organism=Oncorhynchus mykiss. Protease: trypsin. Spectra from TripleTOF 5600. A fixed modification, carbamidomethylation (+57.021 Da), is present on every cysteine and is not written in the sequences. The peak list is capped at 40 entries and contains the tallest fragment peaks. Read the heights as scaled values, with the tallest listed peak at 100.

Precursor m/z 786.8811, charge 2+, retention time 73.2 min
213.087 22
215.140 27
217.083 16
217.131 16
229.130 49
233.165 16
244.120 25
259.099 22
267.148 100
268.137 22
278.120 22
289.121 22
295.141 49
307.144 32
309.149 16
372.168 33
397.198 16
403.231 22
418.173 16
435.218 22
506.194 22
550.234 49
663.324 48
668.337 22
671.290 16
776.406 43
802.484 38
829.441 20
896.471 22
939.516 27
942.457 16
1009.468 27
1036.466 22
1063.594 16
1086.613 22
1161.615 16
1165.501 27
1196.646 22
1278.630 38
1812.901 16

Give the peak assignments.
267.148 is a(2), 295.141 is b(2), 307.144 is y(2), 418.173 is y(3)-NH3, 550.234 is y(4), 663.324 is y(5), 776.406 is y(6), 1036.466 is y(8), 1165.501 is y(9), 1278.630 is y(10)

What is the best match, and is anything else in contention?
FFIEEMIIDQCK [0.99]

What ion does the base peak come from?
The peak at m/z 267.148 comes from a(2), that is, the first 2 residues (FF), charge 1+, minus CO.